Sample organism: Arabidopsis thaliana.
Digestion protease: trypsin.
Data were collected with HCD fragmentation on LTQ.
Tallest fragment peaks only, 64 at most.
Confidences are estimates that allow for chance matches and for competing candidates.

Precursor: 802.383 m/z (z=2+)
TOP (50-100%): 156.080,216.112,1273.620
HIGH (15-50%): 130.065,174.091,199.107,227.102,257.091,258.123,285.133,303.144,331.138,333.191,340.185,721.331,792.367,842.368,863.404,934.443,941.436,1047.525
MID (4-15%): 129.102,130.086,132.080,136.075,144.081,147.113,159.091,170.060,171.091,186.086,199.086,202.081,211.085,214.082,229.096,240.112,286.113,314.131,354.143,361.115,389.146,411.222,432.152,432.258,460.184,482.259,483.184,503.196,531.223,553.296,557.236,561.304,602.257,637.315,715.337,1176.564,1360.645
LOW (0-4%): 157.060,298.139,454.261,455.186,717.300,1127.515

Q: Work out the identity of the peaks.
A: y1+ +K (147.113), y2+ +W (333.191), y3+ +V (432.258), y4+ +E (561.304), y5+ +C[Carbamidomethyl] (721.331), y6+ +A (792.367), y7+ +A (863.404), y8+ +A (934.443), y9+ +L (1047.525), y10+ +E (1176.564), y11+ +P (1273.620), y11++ (637.315), y12+ +S (1360.645), b2+ +[Carbamidomethyl]-WS (331.138), b4+ +PE (557.236), y1-H2O+ (129.102), y1-NH3+ (130.086), a1+ (216.112), a2+ (303.144), int. PE-CO (199.107), int. PE (227.102), int. SPE (314.131), int. PEL (340.185), int. AC[Carbamidomethyl]E (361.115), int. C[Carbamidomethyl]EV (389.146), int. PELA (411.222), int. AAC[Carbamidomethyl]E (432.152), int. AC[Carbamidomethyl]EV (460.184), int. PELAA (482.259), int. PELAAA (553.296), imm(W) (159.091)

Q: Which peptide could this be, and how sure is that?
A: [Carbamidomethyl]-WSPELAAAC[Carbamidomethyl]EVWK [probable]

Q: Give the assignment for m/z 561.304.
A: m/z: 561.304 | Ion: y4+ | Description: the last 4 residues (EVWK), charge 1+

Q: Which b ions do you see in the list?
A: b2 and b4.

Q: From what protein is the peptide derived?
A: Ribulose bisphosphate carboxylase large chain (rbcL, O03042), residues 451 to 463.

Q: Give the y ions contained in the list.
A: y1, y2, y3, y4, y5, y6, y7, y8, y9, y10, y11 and y12.